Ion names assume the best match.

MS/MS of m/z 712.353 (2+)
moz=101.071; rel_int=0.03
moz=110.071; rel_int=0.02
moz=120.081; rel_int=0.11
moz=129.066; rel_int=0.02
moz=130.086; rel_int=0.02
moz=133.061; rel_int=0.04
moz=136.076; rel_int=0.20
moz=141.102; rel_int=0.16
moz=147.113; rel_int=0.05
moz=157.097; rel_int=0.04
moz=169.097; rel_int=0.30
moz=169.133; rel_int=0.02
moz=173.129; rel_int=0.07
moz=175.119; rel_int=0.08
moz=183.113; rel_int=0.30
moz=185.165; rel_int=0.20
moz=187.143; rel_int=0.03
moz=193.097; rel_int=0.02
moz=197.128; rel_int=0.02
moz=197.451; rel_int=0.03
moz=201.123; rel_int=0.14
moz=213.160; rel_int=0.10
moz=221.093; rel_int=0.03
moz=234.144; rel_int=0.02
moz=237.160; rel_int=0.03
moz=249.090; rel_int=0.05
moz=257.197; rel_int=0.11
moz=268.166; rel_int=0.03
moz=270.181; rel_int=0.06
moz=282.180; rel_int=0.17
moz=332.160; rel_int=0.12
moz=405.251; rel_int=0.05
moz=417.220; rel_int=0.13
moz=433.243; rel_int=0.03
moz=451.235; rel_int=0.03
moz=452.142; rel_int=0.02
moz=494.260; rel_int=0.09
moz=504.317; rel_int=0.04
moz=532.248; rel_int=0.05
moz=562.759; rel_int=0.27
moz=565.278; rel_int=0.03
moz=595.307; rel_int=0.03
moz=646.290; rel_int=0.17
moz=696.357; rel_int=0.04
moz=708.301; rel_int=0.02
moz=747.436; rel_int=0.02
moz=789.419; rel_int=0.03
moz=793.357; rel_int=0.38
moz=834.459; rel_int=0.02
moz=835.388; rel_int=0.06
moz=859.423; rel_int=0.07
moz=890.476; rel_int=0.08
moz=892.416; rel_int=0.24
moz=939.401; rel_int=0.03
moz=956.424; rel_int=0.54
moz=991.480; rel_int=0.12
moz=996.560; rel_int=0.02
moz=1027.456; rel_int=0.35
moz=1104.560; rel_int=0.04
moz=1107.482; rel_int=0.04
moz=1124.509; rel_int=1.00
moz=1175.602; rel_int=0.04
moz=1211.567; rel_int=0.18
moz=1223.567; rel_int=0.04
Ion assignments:
147.113	y1
504.317	y4
789.419	y7
890.476	y8
1104.560	y10
1175.602	y11
249.090	b2
130.086	y1-NH3
221.093	a2
120.081	imm. F
Plausible peptides:
1. M[Oxidation]TADVTGNNPFLK (fairly high)
Mods: oxidation on M1
Calculated mass: 1422.6813 Da
Intensity explained: 7%
Bonds covered: 6 of 12
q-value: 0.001
Protein's organism: Sordaria macrospora
Precursor neutral mass: 1422.691 Da

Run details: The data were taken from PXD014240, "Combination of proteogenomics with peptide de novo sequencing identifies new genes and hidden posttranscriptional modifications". The sample analysed here came from Sordaria macrospora. Conditions of this sample: strain: R19027 (wild type); genotype: wild type; genome: PRJNA391581; material: mycelium; time: 7 days; medium: BMM liquid medium; method: trypsin digestion, pH 8. Digestion of the proteins employed trypsin.